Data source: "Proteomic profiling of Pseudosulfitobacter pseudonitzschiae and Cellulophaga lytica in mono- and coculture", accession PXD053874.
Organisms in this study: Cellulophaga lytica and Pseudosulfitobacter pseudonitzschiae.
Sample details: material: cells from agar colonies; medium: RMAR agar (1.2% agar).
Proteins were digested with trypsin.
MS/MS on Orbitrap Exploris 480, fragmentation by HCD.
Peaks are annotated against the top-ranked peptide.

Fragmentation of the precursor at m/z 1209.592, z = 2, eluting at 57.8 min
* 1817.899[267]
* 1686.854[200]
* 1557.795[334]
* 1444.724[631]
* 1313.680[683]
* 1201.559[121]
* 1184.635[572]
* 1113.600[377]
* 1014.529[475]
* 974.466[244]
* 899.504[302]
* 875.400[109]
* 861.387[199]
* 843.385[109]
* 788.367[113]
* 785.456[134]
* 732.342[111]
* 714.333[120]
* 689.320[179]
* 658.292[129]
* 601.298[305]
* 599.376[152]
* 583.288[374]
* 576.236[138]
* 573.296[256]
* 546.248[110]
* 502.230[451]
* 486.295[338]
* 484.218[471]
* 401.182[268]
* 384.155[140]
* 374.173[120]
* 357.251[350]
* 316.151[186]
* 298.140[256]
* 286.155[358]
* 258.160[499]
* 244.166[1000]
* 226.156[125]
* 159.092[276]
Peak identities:
* 159.09 = imm. W
* 226.16 = y2-H2O
* 244.17 = y2
* 258.16 = a2
* 286.16 = b2
* 298.14 = internal-VDT-H2O
* 316.15 = internal-VDT
* 357.25 = y3
* 374.17 = internal-MEL
* 401.18 = b3
* 484.22 = b4-H2O
* 486.30 = y4
* 502.23 = b4
* 583.29 = b5-H2O
* 599.38 = y5
* 601.30 = b5
* 714.33 = b6-H2O
* 732.34 = b6
* 785.46 = y6
* 843.39 = b7-H2O
* 861.39 = b7
* 899.50 = y7
* 974.47 = b8
* 1014.53 = y8
* 1113.60 = y9
* 1184.64 = y10
* 1313.68 = y11
* 1444.72 = y12
* 1557.80 = y13
* 1686.85 = y14
* 1817.90 = y15
Assignment: WVDTVMELMEAVDNWIELPK
Est. probability: 99%
Matched intensity: 89%
Backbone bonds with an ion: 17 of 19
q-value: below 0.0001
Source protein: Elongation factor Tu (tuf, F0RA37)
Protein positions: 185-204